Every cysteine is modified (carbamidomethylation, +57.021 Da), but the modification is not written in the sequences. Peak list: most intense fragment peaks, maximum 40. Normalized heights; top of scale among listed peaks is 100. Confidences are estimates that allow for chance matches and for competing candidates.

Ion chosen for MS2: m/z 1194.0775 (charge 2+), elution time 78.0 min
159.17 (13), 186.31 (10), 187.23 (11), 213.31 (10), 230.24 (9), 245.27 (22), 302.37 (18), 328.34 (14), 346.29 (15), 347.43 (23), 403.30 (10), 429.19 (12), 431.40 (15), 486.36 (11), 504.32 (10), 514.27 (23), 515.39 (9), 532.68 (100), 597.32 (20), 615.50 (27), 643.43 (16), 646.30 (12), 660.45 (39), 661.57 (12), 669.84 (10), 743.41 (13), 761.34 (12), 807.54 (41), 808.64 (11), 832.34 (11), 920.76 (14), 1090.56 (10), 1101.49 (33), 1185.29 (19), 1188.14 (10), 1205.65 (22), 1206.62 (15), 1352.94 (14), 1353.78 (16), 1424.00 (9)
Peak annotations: y(3) = 347.43, y(5) = 532.68, y(6) = 660.45, y(7) = 807.54, y(8) = 920.76, y(11) = 1205.65, y(12) = 1352.94, y(13) = 1424.00, b(2) = 187.23, b(3) = 302.37, b(4) = 431.40, b(7) = 761.34, b(8) = 832.34, b(13) = 1353.78, y(6)-NH3 = 643.43, b(5)-H2O = 514.27, b(6)-H2O = 615.50, b(7)-H2O = 743.41, a(2) = 159.17, a(4) = 403.30, a(5) = 504.32, b(5)-H2O 13C = 515.39, y(6) 13C = 661.57, y(7) 13C = 808.64, y(11) 13C = 1206.62
Plausible peptides:
1) SVDETTQAMAFDGIIFQGQSLK isolated at M+1, probability 80%
2) other, probability 20%
Observed mass: 2386.140 Da (M+1 peak)

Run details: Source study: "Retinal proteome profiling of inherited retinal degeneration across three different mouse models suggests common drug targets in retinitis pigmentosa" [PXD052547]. The sample comes from Mus musculus. Conditions of this sample: material: retina; genotype: RhoP23H/WT heterozygous; health: retinitis pigmentosa model (autosomal dominant). The proteins were cleaved with trypsin. Spectra were recorded on Orbitrap Fusion Lumos using HCD fragmentation. Fragment masses are of low resolution, good to about 0.5 m/z.